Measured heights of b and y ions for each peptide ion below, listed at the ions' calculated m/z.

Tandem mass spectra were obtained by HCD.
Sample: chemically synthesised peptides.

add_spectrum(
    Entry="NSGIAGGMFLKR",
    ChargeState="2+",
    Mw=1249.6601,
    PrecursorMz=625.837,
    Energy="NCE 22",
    masses=np.array([879.487, 808.450, 259.104, 525.300, 372.188, 202.082, 568.816, 443.225, 1049.592, 751.428, 175.119, 496.789, 992.571, 440.247, 563.366, 303.214, 416.298, 500.246, 694.407, 1076.556]),
    heights=np.array([100, 51, 42, 34, 32, 25, 20, 15, 12, 10, 9, 8, 8, 7, 5, 3, 3, 3, 3, 3]),
    label=["y8+", "y7+", "b3+", "y10++", "b4+", "b2+", "y11++", "b5+", "y10+", "y6+", "y1+", "y9++", "y9+", "y8++", "y4+", "y2+", "y3+", "b6+", "y5+", "b11+"]
)

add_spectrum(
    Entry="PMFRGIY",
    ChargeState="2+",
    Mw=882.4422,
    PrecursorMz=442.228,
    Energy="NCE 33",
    masses=np.array([786.397, 655.356, 182.081, 589.292, 702.376, 229.101, 295.149, 508.288, 351.691, 376.169]),
    heights=np.array([100, 55, 14, 7, 6, 5, 3, 3, 1, 1]),
    label=["y6+", "y5+", "y1+", "b5+", "b6+", "b2+", "b5++", "y4+", "b6++", "b3+"]
)

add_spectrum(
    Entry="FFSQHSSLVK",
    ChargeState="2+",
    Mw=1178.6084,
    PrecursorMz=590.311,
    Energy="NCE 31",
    masses=np.array([885.479, 670.388, 516.777, 147.113, 443.243, 295.144, 533.329, 934.442, 246.181, 1033.510, 798.447, 446.297, 1032.547, 821.358, 335.698, 382.176, 647.294, 734.326, 359.265, 399.727, 411.182]),
    heights=np.array([100, 51, 50, 45, 44, 35, 28, 20, 18, 14, 13, 12, 12, 9, 8, 7, 7, 6, 4, 2, 2]),
    label=["y8+", "y6+", "y9++", "y1+", "y8++", "b2+", "y5+", "b8+", "y2+", "b9+", "y7+", "y4+", "y9+", "b7+", "y6++", "b3+", "b5+", "b6+", "y3+", "y7++", "b7++"]
)

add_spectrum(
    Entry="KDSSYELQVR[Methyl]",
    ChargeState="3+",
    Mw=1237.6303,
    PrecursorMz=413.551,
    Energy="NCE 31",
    masses=np.array([416.262, 529.346, 189.135, 288.203, 710.299, 581.257, 658.388, 244.129, 418.193, 331.161, 265.176]),
    heights=np.array([100, 74, 51, 46, 33, 32, 22, 21, 20, 8, 7]),
    label=["y3+", "y4+", "y1+", "y2+", "b6+", "b5+", "y5+", "b2+", "b4+", "b3+", "y4++"]
)

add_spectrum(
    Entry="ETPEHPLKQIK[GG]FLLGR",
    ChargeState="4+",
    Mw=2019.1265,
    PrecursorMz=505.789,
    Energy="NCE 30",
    masses=np.array([597.353, 713.948, 345.224, 605.377, 521.988, 458.309, 232.140, 476.301, 782.478, 847.515, 608.880, 231.098, 175.119, 565.002, 424.261, 480.803, 631.035, 665.422, 960.599, 346.156, 846.999, 1088.657]),
    heights=np.array([100, 62, 45, 33, 30, 21, 17, 13, 13, 11, 10, 6, 5, 5, 4, 4, 4, 4, 4, 3, 3, 3]),
    label=["y14+++", "y11++", "y3+", "y5+", "y12+++", "y4+", "y2+", "y11+++", "y12++", "y6+", "y9++", "b2+", "y1+", "y13+++", "y6++", "y7++", "y15+++", "y10++", "y7+", "b6++", "y13++", "y8+"]
)

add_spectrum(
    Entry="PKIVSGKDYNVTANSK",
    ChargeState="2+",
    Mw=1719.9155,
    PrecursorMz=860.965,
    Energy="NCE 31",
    masses=np.array([226.155, 1283.623, 339.239, 1382.691, 748.391, 348.188, 520.273, 438.307, 419.225, 1196.591, 1201.658, 812.439, 1011.474, 1495.775, 787.912, 1373.742, 234.145, 825.483, 896.447, 525.340, 744.396, 733.384, 691.849, 687.375, 1102.589, 147.113]),
    heights=np.array([100, 94, 82, 65, 48, 46, 46, 41, 37, 36, 35, 31, 27, 22, 21, 20, 19, 19, 19, 16, 16, 15, 14, 13, 13, 8]),
    label=["b2+", "y12+", "b3+", "y13+", "y14++", "y3+", "y5+", "b4+", "y4+", "y11+", "b11+", "y15++", "y9+", "y14+", "b15++", "b13+", "y2+", "b8+", "y8+", "b5+", "b14++", "y7+", "y13++", "b13++", "b10+", "y1+"]
)

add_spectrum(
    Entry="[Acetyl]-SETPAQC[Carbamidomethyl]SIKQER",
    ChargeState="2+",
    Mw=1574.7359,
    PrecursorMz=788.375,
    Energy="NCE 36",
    masses=np.array([1216.610, 608.809, 920.462, 560.315, 130.050, 760.431, 1119.557, 432.220, 175.119, 1048.520, 360.140, 673.399, 259.092, 304.162, 659.333, 457.193, 524.764, 1317.658, 460.735, 528.230, 380.719, 723.854]),
    heights=np.array([100, 62, 44, 37, 31, 26, 26, 21, 20, 20, 17, 12, 11, 11, 9, 7, 6, 5, 4, 2, 1, 1]),
    label=["y10+", "y10++", "y7+", "y4+", "b1+", "y6+", "y9+", "y3+", "y1+", "y8+", "b3+", "y5+", "b2+", "y2+", "y11++", "b4+", "y8++", "y11+", "y7++", "b5+", "y6++", "y12++"]
)

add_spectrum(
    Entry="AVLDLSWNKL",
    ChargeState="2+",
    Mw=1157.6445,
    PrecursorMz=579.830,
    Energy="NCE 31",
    masses=np.array([988.546, 171.113, 875.462, 647.351, 760.435, 374.240, 260.197, 560.319, 399.224, 284.197, 132.102, 512.308, 599.340, 380.721, 1087.615]),
    heights=np.array([100, 90, 80, 56, 51, 31, 24, 23, 22, 9, 7, 6, 3, 2, 2]),
    label=["y8+", "b2+", "y7+", "y5+", "y6+", "y3+", "y2+", "y4+", "b4+", "b3+", "y1+", "b5+", "b6+", "y6++", "y9+"]
)